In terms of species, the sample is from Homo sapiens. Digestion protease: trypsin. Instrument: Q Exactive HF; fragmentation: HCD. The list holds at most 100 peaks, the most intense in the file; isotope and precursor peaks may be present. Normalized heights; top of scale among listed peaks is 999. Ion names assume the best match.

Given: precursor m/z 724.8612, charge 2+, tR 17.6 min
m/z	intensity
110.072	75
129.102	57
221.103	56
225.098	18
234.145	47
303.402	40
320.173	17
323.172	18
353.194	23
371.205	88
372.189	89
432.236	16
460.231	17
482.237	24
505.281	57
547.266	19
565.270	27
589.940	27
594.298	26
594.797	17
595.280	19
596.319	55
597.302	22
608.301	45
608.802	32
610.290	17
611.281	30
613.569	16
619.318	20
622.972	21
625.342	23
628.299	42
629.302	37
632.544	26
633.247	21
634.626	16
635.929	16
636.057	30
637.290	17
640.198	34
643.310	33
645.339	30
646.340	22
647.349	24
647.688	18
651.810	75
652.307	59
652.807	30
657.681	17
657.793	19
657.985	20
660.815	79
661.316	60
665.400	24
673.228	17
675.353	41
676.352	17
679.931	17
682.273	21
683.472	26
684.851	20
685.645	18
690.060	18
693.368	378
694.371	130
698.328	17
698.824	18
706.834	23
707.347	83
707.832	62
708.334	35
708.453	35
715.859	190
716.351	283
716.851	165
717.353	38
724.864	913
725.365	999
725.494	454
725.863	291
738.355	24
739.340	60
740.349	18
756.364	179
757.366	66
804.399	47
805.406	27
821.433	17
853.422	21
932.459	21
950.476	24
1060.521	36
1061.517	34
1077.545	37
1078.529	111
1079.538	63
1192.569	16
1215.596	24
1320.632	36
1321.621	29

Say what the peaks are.
110.072 [imm. H] | 129.102 [y1-H2O] | 225.098 [int(HS)] | 234.145 [y2] | 323.172 [int(QPP)] | 353.194 [y3-H2O] | 371.205 [y3] | 372.189 [b4] | 460.231 [int(PPQH)] | 482.237 [b5-H2O] | 547.266 [int(PPQHS)] | 596.319 [y5] | 608.301 [b11 2+] | 608.802 [b11 2+ 13C] | 610.290 [b6-H2O] | 611.281 [b6-NH3] | 628.299 [b6] | 643.310 [b12-NH3 2+] | 651.810 [b12 2+] | 652.307 [b12 2+ 13C] | 652.807 [b12 2+ 13C2] | 660.815 [y12 2+] | 661.316 [y12 2+ 13C] | 675.353 [y6-H2O] | 676.352 [y6-H2O 13C] | 693.368 [y6] | 694.371 [y6 13C] | 715.859 [p-H2O 2+] | 716.351 [p-NH3 2+] | 716.851 [p-NH3 2+ 13C] | 717.353 [p-NH3 2+ 13C2] | 724.864 [p 2+] | 725.365 [p 2+ 13C] | 725.863 [p 2+ 13C2] | 738.355 [b7-H2O] | 739.340 [b7-NH3] | 740.349 [b7-NH3 13C] | 756.364 [b7] | 757.366 [b7 13C] | 804.399 [y7-NH3] | 805.406 [y7-NH3 13C] | 821.433 [y7] | 853.422 [b8] | 932.459 [b9-H2O] | 950.476 [b9] | 1060.521 [b10-H2O] | 1061.517 [b10-H2O 13C] | 1077.545 [y9] | 1078.529 [b10] | 1079.538 [b10 13C] | 1192.569 [y10] | 1215.596 [b11] | 1320.632 [y12]

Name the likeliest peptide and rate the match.
KGADQQQPPQHSK [90%]

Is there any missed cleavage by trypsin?
1 skipped, after K1.

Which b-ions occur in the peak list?
b4, b6, b7, b8, b9, b10, b11 and b12.